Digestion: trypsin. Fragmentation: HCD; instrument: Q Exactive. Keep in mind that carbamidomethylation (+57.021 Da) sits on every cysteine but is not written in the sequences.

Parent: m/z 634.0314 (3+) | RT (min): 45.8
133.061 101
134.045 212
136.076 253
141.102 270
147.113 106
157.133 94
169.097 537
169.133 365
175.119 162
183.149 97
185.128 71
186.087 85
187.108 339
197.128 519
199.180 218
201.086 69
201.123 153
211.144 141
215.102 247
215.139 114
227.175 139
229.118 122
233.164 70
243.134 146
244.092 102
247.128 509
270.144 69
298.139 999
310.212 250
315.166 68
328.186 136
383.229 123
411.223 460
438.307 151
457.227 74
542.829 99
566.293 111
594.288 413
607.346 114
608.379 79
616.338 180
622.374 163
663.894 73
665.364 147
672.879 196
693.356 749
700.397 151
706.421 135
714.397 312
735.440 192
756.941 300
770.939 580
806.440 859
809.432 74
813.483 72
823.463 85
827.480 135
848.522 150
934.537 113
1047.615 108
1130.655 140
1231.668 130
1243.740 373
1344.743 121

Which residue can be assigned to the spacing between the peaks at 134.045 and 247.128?
gap=113.083; residue=leucine or isoleucine (L/I); residue mass=113.084

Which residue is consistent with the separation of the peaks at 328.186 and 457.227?
The residue mass of glutamate (E) is 129.043, which matches the gap of 129.041.

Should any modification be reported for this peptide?
Modifications to report: none.

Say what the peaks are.
134.045 y1
247.128 y2
215.102 b2
328.186 b3
457.227 b4
594.288 b5
693.356 b6
806.440 b7
934.537 b8
1130.655 b10
1243.740 b11
622.374 b11++
706.421 b13++
770.939 b14++
827.480 b15++
229.118 y2-H2O
187.108 a2
566.293 a5
665.364 a6
298.139 internal PAE
310.212 internal PVI
411.223 internal IPAE
438.307 internal VIKP
607.346 internal PVIPAE

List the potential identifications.
DVIEHVIKPVIPAELLD
Assignment confidence: near certain, 99%

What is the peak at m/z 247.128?
The ion at m/z 247.128 is y2, corresponding to the last 2 residues (LD), charge 1+.

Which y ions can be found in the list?
y1 and y2.